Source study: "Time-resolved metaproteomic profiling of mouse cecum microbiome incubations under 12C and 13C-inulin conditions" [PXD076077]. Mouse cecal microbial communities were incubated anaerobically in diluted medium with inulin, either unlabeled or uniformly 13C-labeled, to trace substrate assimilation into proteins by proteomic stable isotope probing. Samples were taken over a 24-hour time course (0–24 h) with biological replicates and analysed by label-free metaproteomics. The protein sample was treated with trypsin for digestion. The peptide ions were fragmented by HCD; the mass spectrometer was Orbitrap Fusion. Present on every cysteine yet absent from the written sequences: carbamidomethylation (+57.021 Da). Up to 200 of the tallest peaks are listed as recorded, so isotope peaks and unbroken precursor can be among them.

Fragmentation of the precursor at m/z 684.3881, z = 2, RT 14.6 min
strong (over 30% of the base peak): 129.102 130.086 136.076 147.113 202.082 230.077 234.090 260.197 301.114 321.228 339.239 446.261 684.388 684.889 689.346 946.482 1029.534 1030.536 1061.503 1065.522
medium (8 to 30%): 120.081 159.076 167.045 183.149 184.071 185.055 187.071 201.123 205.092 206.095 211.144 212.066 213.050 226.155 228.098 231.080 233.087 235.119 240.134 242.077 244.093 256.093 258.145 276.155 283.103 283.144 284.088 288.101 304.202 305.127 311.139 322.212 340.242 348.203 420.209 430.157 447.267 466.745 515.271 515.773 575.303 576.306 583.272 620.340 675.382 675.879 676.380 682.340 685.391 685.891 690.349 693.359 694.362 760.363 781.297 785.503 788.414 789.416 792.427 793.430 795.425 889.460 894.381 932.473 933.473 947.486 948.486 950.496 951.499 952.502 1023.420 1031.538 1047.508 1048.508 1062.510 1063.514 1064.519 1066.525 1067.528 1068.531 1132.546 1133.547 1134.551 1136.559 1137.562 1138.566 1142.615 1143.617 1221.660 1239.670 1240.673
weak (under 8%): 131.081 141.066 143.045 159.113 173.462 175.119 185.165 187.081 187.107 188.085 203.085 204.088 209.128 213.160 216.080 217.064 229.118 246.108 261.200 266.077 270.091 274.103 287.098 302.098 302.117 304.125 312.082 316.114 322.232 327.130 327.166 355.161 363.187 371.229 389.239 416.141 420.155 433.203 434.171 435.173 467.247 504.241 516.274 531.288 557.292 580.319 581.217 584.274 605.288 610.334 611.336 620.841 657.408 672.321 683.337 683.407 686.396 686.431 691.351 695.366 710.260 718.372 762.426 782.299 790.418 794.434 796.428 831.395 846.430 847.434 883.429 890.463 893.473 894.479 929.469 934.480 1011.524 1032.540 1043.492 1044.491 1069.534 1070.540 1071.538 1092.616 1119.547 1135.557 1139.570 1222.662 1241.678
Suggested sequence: KPLPHLVYGSEK 0.99
Mods: none
Theoretical neutral mass: 1366.7609 Da
Intensity explained: 36%
Bonds covered: 11 of 11
Order not fixed by the main ion series: none
Peak assignments: 147.113 = y1, 276.155 = y2, 363.187 = y3, 420.209 = y4, 583.272 = y5, 682.340 = y6, 795.425 = y7, 466.745 = y8^2+, 1029.534 = y9, 515.271 = y9^2+, 1142.615 = y10, 1239.670 = y11, 620.340 = y11^2+, 226.155 = b2, 339.239 = b3, 686.431 = b6, 785.503 = b7, 1092.616 = b10, 1221.660 = b11, 611.336 = b11^2+, 129.102 = y1-H2O, 130.086 = y1-NH3, 258.145 = y2-H2O, 1011.524 = y9-H2O, 209.128 = b2-NH3, 321.228 = b3-H2O, 322.212 = b3-NH3, 675.382 = p-H2O^2+, 675.879 = p-NH3^2+, 684.388 = p^2+, 256.093 = int. GSE-H2O, 274.103 = int. GSE, 348.203 = int. LPH, 610.334 = int. PHLVY, 657.408 = int. PLPHLV, 136.076 = imm Y, 322.232 = b3-H2O M+1, 340.242 = b3 M+1, 467.247 = y8^2+ M+1, 515.773 = y9^2+ M+1, 516.274 = y9^2+ M+2, 584.274 = y5 M+1, 620.841 = y11^2+ M+1, 676.380 = p-NH3^2+ M+1, 683.337 = y6 M+1, 684.889 = p^2+ M+1, 685.391 = p^2+ M+2, 685.891 = p^2+ M+3, 796.428 = y7 M+1, 1030.536 = y9 M+1, 1031.538 = y9 M+2, 1032.540 = y9 M+3, 1143.617 = y10 M+1, 1222.662 = b11 M+1, 1240.673 = y11 M+1, 1241.678 = y11 M+2